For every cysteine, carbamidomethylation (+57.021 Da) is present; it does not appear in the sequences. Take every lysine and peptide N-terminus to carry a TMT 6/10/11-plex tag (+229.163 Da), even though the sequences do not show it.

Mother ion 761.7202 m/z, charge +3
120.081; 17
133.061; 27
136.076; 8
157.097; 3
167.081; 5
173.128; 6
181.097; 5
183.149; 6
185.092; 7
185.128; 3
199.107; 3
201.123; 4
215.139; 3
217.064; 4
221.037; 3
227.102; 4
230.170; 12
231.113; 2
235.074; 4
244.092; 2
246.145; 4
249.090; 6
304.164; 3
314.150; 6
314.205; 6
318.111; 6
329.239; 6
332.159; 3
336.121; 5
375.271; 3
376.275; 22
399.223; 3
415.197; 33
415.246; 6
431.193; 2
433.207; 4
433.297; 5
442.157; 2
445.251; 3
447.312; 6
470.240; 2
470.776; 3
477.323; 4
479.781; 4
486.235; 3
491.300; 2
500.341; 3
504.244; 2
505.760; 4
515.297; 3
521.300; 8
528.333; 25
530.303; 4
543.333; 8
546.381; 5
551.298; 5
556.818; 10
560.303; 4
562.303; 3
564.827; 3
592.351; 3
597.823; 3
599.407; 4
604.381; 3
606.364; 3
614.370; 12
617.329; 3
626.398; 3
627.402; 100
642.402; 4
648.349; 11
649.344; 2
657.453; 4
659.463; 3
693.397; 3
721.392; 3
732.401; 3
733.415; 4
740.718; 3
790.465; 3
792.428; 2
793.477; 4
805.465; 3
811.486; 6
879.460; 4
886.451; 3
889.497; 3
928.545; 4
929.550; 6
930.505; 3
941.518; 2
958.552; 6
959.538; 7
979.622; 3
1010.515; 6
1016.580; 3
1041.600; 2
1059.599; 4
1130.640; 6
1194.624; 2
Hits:
1. GQLVPSFTALTDDGATM[Oxidation]SLN (prob. 90%)
Formula: C95[13C]4H160N23[15N]O35S; Precursor error: +3.7 ppm; Explained intensity: 41%; Bonds covered: 9 of 19; Precursor neutral mass: 2282.139 Da; Specificity: one end was not made by the enzyme; Residues whose order the peaks leave open: G1-Q2, P5-S6, L10-S18
Peaks accounted for: 133.061 = y1 +N; 246.145 = y2 +L; 415.246 = b2 +GQ; 528.333 = b3 +L; 627.402 = b4 +V; 811.486 = b6 +PS; 958.552 = b7 +F; 1059.599 = b8 +T; 1130.640 = b9 +A; 793.477 = b6-H2O; 1041.600 = b8-H2O; 500.341 = a3; 599.407 = a4; 244.092 = DGA internal; 314.150 = PSF-H2O internal; 318.111 = TM[Oxidation]S-H2O internal; 332.159 = PSF internal; 336.121 = TM[Oxidation]S internal; 433.207 = PSFT internal; 504.244 = PSFTA internal; 617.329 = PSFTAL internal; 120.081 = F immonium; 230.170 = cleaved tag

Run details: Taxonomy: Oceanidesulfovibrio marinus. Sample conditions: run type: fraction series; strain: CS1; material: cells. The proteins were cleaved with trypsin. The instrument in this experiment was Q Exactive Plus; ions were fragmented by HCD.